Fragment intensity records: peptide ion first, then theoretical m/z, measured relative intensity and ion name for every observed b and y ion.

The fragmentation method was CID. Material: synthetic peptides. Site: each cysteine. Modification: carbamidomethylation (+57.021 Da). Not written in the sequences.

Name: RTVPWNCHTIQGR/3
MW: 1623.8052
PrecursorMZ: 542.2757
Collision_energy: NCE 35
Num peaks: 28
175.119 4 y1
232.140 7 y2
258.156 2 b2
320.682 6 b5^2+
356.198 13 y6^2+
357.224 52 b3
360.199 20 y3
377.703 7 b6^2+
436.214 15 y7^2+
454.277 6 b4
457.719 15 b7^2+
473.283 56 y4
493.235 28 y8^2+
526.248 19 b8^2+
574.331 100 y5
576.772 20 b9^2+
633.314 4 b10^2+
634.801 22 y10^2+
640.357 28 b5
684.336 7 y11^2+
697.343 13 b11^2+
711.390 48 y6
725.854 6 b12^2+
734.859 7 y12^2+
754.399 39 b6
871.420 15 y7
914.430 26 b7
985.463 7 y8

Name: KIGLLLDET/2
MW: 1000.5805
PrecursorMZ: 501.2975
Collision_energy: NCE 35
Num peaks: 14
242.186 6 b2
249.108 4 y2
299.208 14 b3
364.135 20 y3
412.292 100 b4
441.768 31 b8^2+
477.219 33 y4
525.376 31 b5
590.303 25 y5
638.460 61 b6
703.387 2 y6
753.487 22 b7
760.409 16 y7
882.529 63 b8

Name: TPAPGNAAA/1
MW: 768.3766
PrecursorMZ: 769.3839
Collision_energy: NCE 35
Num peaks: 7
424.219 2 b5
500.246 100 y6
538.262 5 b6
571.283 32 y7
609.299 16 b7
668.336 4 y8
680.336 19 b8

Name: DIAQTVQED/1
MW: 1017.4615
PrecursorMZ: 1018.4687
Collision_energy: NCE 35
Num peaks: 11
391.146 4 y3
428.214 2 b4
490.214 3 y4
529.262 9 b5
591.262 11 y5
628.330 53 b6
719.321 16 y6
756.389 25 b7
790.358 22 y7
885.431 100 b8
903.442 9 y8

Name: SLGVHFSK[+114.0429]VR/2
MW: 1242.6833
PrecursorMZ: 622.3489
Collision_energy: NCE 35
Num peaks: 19
201.123 6 b2
258.145 15 b3
274.187 5 y2
357.213 7 b4
444.246 100 y6^2+
494.272 38 b5
516.325 11 y3
522.291 79 y8^2+
535.293 1 b9^2+
578.833 9 y9^2+
603.357 60 y4
641.341 14 b6
728.373 4 b7
750.426 91 y5
887.485 80 y6
970.510 3 b8
986.553 2 y7
1043.574 10 y8
1069.579 10 b9

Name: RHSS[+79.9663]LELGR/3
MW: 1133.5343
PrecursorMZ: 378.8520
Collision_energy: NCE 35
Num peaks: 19
147.587 8 b2^2+
173.116 12 y3^2+
175.119 9 y1
232.140 35 y2
237.637 2 y4^2+
274.602 10 b4^2+
294.167 34 b2
331.145 29 b5^2+
345.224 92 y3
395.666 84 b6^2+
452.208 23 b7^2+
474.267 100 y4
480.719 3 b8^2+
489.724 5 y8^2+
548.198 3 b4
587.351 15 y5
661.282 5 b5
790.324 3 b6
841.382 2 y7

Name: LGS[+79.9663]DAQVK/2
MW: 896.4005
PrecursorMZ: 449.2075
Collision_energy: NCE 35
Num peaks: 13
147.113 10 y1
171.113 10 b2
223.142 1 y4^2+
246.181 8 y2
338.111 6 b3
364.155 2 y6^2+
374.240 5 y3
392.665 100 y7^2+
560.304 9 y5
652.234 1 b6
727.302 12 y6
751.302 11 b7
784.324 16 y7